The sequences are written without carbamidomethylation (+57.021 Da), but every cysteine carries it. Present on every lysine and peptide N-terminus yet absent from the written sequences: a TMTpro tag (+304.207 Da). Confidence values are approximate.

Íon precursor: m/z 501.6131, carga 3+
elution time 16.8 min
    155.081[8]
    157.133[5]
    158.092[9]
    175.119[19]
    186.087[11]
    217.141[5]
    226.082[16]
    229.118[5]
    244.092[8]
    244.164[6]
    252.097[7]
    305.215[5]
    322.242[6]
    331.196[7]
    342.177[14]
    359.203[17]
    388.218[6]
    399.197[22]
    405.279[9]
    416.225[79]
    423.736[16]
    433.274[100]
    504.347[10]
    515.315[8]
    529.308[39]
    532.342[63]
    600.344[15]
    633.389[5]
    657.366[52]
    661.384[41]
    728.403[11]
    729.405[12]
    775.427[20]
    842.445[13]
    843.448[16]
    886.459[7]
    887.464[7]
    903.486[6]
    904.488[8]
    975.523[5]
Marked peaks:
* 433.274 = b1
* 416.225 = y4
* 532.342 = b2
* 657.366 = y7
* 661.384 = b3
* 529.308 = y5
* 399.197 = y4-NH3
* 775.427 = b4
* 175.119 = y1
* 359.203 = y3
* 226.082 = internal-EN-H2O
* 600.344 = y6
* 342.177 = y3-NH3
* 842.445 = y9
* 728.403 = y8
* 186.087 = internal-NA
* 504.347 = a2
* 158.092 = y1-NH3
* 405.279 = a1
* 155.081 = internal-GP
* 244.092 = internal-EN
* 515.315 = b2-NH3
* 887.464 = b6-NH3 13C
* 886.459 = b6-NH3
* 903.486 = b6
* 633.389 = a3
* 305.215 = intact tag
* 229.118 = internal-VE
Candidates, best first: {"QVENAGAIGPSR": "99%"}
Error: +0.1 ppm; Share of listed intensity explained: 86%; Cleavages seen: 10 of 11; From protein: Septin-9 (SEPTIN9, Q9UHD8); Neutral mass: 1501.817 Da

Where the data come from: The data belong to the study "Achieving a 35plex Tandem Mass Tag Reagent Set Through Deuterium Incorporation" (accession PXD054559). In terms of species, the sample is from Homo sapiens. The sample: material: cells. The protease used was trypsin. Ions fragmented via HCD.